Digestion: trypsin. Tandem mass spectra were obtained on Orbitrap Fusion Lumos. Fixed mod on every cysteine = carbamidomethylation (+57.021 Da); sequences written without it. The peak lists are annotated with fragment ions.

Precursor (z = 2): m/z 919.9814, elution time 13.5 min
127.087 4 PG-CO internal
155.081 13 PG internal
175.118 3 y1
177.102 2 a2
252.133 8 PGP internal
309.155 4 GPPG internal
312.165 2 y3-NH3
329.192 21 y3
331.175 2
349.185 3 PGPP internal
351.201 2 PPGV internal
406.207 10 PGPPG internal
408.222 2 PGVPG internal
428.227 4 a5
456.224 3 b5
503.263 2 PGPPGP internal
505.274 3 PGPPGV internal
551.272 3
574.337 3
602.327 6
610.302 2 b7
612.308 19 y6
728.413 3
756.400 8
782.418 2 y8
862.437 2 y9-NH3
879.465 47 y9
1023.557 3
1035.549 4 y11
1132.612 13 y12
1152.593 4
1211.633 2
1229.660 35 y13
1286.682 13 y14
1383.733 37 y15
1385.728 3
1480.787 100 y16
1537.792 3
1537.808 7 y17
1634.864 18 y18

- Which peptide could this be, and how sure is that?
  GFPGPPGPPGVPGLPGEPGR
Certainty: firm, 99%